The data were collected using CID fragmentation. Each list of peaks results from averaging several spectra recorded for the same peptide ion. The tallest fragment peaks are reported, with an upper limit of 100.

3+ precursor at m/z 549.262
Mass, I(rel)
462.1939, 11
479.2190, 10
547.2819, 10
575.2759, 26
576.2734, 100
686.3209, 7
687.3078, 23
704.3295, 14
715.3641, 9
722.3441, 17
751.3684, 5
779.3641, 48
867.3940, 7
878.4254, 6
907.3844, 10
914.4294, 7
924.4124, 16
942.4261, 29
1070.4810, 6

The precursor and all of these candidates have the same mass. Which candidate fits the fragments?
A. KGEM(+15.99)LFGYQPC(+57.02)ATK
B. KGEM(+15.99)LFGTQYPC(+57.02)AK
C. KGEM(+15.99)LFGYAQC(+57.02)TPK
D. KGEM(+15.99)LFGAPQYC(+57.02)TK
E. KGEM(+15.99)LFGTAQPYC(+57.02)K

A
Matching the b and y ions to the spectrum gives 11 for A, 6 for B, 8 for C, 6 for D and 6 for E.

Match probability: 99%
Annotation:
- 576.2734: y5
- 779.3641: b7
- 942.4261: b8
- 575.2759: b5
- 687.3078: y6-NH3
- 722.3441: b6
- 924.4124: y8
- 704.3295: y6
- 462.1939: b4
- 907.3844: y8-NH3
- 547.2819: a5
- 479.2190: y4
- 715.3641: b7-CH4SO
- 686.3209: y6-H2O
- 914.4294: a8
- 867.3940: y7
- 878.4254: b8-CH4SO
- 1070.4810: b9
- 751.3684: a7